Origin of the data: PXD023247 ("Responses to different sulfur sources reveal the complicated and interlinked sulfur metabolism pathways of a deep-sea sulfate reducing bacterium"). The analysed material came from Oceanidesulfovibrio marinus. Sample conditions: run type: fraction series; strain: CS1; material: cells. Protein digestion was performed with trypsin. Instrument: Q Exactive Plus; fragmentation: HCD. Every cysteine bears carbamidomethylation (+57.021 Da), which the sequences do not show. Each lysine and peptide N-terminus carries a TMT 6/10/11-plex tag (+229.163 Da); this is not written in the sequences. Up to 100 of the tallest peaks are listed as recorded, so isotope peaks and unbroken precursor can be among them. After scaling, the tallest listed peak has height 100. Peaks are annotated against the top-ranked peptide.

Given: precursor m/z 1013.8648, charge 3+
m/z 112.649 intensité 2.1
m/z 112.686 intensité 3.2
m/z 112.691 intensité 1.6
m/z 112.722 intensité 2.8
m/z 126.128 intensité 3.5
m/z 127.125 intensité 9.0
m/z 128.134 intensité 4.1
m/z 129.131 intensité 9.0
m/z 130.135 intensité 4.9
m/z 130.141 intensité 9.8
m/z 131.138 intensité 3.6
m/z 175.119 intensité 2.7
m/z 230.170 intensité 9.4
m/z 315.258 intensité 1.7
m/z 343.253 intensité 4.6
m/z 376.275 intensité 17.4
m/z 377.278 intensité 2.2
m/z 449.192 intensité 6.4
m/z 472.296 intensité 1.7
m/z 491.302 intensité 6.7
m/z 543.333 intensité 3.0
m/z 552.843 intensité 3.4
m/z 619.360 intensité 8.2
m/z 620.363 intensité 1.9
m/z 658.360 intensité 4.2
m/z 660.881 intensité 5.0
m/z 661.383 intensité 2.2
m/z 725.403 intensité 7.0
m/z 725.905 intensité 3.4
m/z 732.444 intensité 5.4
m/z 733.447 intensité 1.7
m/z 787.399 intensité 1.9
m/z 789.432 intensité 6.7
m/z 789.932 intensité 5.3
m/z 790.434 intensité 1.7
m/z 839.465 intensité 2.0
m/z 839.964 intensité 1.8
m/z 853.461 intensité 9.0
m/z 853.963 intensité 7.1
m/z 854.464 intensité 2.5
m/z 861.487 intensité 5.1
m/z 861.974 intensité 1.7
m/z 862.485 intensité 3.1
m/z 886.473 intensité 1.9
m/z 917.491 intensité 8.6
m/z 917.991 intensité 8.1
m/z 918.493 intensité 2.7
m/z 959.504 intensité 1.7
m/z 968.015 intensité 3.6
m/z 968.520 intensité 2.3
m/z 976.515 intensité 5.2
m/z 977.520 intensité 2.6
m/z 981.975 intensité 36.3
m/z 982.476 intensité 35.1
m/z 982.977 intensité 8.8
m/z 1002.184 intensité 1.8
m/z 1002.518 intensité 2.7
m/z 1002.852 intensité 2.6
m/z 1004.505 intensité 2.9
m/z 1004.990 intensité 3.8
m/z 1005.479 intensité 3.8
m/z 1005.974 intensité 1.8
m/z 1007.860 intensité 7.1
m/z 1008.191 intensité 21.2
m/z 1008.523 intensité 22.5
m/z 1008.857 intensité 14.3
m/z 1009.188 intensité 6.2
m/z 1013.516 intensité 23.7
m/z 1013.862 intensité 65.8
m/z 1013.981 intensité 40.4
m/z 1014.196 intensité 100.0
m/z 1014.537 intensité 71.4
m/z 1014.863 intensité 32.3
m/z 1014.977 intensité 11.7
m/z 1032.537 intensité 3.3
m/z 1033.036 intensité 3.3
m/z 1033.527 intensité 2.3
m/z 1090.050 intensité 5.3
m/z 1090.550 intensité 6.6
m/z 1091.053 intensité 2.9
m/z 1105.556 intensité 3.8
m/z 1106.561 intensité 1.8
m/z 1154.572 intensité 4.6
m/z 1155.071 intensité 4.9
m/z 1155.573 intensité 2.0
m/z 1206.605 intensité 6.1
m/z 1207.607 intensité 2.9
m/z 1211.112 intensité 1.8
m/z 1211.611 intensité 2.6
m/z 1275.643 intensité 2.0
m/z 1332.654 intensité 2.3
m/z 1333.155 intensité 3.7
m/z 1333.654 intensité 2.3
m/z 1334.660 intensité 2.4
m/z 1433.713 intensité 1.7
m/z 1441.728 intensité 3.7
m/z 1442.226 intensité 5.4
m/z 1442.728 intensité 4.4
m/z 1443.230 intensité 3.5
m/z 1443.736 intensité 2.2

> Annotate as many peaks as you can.
tag reporter = 126.128; tag reporter = 127.125; tag reporter = 128.134; tag reporter = 129.131; tag reporter = 130.135; tag reporter = 130.141; tag reporter = 131.138; cleaved tag = 230.170; a1 = 315.258; b1 = 343.253; y1 = 376.275; y1+i = 377.278; b2 = 472.296; y2 = 491.302; b5(2+) = 552.843; y3 = 619.360; y3+i = 620.363; b7(2+) = 660.881; b7(2+)+i = 661.383; b8(2+) = 725.403; b8(2+)+i = 725.905; y4 = 732.444; y4+i = 733.447; b9(2+) = 789.432; b9(2+)+i = 789.932; b9(2+)+2i = 790.434; b10(2+) = 853.461; b10(2+)+i = 853.963; b10(2+)+2i = 854.464; y5 = 861.487; y5+i = 862.485; b11(2+) = 917.491; b11(2+)+i = 917.991; b11(2+)+2i = 918.493; b12(2+) = 968.015; b12(2+)+i = 968.520; y6 = 976.515; y6+i = 977.520; precursor-H2O(3+) = 1007.860; precursor-NH3(3+) = 1008.191; precursor-NH3(3+)+i = 1008.523; precursor-NH3(3+)+2i = 1008.857; precursor-NH3(3+)+3i = 1009.188; precursor(3+) = 1013.862; precursor(3+)+i = 1014.196; precursor(3+)+2i = 1014.537; precursor(3+)+3i = 1014.863; b13(2+) = 1032.537; b13(2+)+i = 1033.036; b14(2+) = 1090.050; b14(2+)+i = 1090.550; b14(2+)+2i = 1091.053; y7 = 1105.556; y7+i = 1106.561; b15(2+) = 1154.572; b15(2+)+i = 1155.071; b15(2+)+2i = 1155.573; y8 = 1206.605; y8+i = 1207.607; b16(2+) = 1211.112; b16(2+)+i = 1211.611; y17-H2O(2+) = 1275.643; b18(2+) = 1332.654; b18(2+)+i = 1333.155; b18(2+)+2i = 1333.654; y9 = 1334.660

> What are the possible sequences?
IEKFQSEEQQQTEDELQDK
How sure: 0.99
Likely also present: LAEDEVM(ox)GPYLDNCR/2 at m/z 1013.98, with y1 = 175.119; y3 = 449.192; b3 = 543.333; b4 = 658.360; b5 = 787.399; b6 = 886.473